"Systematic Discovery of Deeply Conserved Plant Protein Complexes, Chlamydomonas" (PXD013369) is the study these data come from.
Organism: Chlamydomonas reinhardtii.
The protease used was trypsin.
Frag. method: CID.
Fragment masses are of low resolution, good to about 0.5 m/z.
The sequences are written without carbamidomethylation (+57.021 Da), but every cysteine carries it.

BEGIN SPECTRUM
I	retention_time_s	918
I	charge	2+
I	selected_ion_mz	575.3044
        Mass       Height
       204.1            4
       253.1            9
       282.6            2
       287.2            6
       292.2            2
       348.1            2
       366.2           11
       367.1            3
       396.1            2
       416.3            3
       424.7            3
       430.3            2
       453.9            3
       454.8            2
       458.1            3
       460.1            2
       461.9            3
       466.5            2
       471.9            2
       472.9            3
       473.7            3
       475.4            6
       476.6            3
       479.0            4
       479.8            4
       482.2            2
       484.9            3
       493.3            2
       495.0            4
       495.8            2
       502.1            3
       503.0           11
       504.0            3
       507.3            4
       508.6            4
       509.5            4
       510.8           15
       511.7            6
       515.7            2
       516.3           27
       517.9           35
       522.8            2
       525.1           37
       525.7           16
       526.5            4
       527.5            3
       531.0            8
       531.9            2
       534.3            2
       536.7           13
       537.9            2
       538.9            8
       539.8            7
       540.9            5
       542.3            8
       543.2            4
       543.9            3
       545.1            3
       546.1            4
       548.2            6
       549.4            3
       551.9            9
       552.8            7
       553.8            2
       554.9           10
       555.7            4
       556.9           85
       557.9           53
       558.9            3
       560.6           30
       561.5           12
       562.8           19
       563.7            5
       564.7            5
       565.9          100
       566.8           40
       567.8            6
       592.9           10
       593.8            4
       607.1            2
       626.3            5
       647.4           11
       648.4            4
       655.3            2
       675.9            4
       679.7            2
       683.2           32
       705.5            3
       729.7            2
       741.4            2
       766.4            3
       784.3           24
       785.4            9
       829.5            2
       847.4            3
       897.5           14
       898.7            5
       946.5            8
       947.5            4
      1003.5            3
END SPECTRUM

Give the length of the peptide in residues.
It contains 11 residues.

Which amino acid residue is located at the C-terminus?
K = lysine.

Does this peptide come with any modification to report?
Nope.

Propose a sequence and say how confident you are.
DHLHSGTVVGK
Estimated probability: 0.99
Other contenders: none

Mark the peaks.
| m/z | ion |
|---|---|
| 204.1 | y2 |
| 560.6 | y6 |
| 784.3 | y8 |
| 897.5 | y9 |
| 517.9 | y10²⁺ |
| 253.1 | b2 |
| 366.2 | b3 |
| 503.0 | b4 |
| 847.4 | b8 |
| 946.5 | b9 |
| 1003.5 | b10 |
| 542.3 | y6-H2O |
| 766.4 | y8-H2O |
| 348.1 | b3-H2O |
| 647.4 | y7 or b6 |
| 565.9 | parent-H2O²⁺ |
| 367.1 | b3 13C |
| 504.0 | b4 13C |
| 561.5 | y6 13C |
| 785.4 | y8 13C |
| 898.7 | y9 13C |
| 947.5 | b9 13C |

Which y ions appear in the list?
y2, y6, y8, y9 and y10.

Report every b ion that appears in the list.
b2, b3, b4, b8, b9 and b10.